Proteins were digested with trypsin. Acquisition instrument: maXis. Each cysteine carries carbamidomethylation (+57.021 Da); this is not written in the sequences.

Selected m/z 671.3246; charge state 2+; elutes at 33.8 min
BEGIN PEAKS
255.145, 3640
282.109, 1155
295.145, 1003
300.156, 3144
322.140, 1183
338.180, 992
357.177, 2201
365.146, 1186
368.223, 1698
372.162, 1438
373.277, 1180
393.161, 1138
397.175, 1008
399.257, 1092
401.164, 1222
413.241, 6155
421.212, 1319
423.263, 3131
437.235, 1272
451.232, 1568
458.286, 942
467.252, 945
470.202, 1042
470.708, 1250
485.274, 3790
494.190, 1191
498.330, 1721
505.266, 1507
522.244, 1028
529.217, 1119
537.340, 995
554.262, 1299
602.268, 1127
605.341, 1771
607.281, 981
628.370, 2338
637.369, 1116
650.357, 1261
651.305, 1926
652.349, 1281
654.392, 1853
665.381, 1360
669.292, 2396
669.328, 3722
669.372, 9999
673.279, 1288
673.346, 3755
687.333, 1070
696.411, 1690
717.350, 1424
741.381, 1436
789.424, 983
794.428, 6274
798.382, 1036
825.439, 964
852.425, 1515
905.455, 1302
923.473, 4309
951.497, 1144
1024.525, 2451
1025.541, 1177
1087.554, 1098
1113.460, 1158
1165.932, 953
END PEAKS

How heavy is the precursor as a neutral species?
Neutral mass = 2 × (m/z − 1.00728) = 1340.635 Da.

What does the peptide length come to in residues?
It contains 11 residues.

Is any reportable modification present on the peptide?
No, none.

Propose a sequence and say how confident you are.
* ESTTEEEILYK, very strong

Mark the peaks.
401.16 -> b4-H2O, 423.26 -> y3, 665.38 -> y5, 794.43 -> y6, 905.46 -> y7-H2O, 923.47 -> y7, 1024.53 -> y8